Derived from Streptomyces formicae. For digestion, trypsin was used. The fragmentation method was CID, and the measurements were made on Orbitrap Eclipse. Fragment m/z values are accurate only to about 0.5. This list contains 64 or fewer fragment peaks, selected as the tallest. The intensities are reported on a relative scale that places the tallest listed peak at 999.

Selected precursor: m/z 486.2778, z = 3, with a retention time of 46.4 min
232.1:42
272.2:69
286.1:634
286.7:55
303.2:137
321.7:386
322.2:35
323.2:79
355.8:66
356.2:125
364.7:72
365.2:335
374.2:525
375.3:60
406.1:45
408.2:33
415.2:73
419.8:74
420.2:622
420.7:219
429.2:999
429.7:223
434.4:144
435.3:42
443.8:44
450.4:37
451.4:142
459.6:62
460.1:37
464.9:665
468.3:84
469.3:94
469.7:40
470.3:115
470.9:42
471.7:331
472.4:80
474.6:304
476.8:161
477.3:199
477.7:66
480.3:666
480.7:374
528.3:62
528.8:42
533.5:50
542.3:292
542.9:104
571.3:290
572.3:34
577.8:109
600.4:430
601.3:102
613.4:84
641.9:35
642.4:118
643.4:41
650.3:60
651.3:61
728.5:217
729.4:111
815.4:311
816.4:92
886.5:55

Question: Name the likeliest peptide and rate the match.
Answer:
1) (tmtpro)-EHASQLIAAGR (confidence 0.99)

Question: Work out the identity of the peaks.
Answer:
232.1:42 [y2]
272.2:69 [unknown]
286.1:634 [b2++ or y3-NH3]
286.7:55 [unknown]
303.2:137 [y3]
321.7:386 [b3++]
322.2:35 [unknown]
323.2:79 [unknown]
355.8:66 [unknown]
356.2:125 [unknown]
364.7:72 [unknown]
365.2:335 [b4++ or y7++]
374.2:525 [y4]
375.3:60 [y4 isotope]
406.1:45 [unknown]
408.2:33 [y8++]
415.2:73 [unknown]
419.8:74 [unknown]
420.2:622 [b5-H2O++]
420.7:219 [unknown]
429.2:999 [b5++]
429.7:223 [unknown]
434.4:144 [b1]
435.3:42 [b1 isotope]
443.8:44 [y9++]
450.4:37 [unknown]
451.4:142 [unknown]
459.6:62 [unknown]
460.1:37 [unknown]
464.9:665 [unknown]
468.3:84 [unknown]
469.3:94 [unknown]
469.7:40 [unknown]
470.3:115 [y5-NH3]
470.9:42 [unknown]
471.7:331 [unknown]
472.4:80 [unknown]
474.6:304 [unknown]
476.8:161 [b6-H2O++]
477.3:199 [unknown]
477.7:66 [unknown]
480.3:666 [precursor-H2O+++]
480.7:374 [unknown]
528.3:62 [unknown]
528.8:42 [unknown]
533.5:50 [unknown]
542.3:292 [b7++]
542.9:104 [unknown]
571.3:290 [b2]
572.3:34 [b2 isotope]
577.8:109 [b8++]
600.4:430 [y6]
601.3:102 [y6 isotope]
613.4:84 [b9++]
641.9:35 [b10++]
642.4:118 [b3]
643.4:41 [b3 isotope]
650.3:60 [unknown]
651.3:61 [unknown]
728.5:217 [y7]
729.4:111 [unknown]
815.4:311 [y8]
816.4:92 [y8 isotope]
886.5:55 [y9]

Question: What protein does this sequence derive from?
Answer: TlyA family RNA methyltransferase (J4032_24935, A0ABY3WS34), residues 23 to 33 (not unique: other genes encoding it, 1).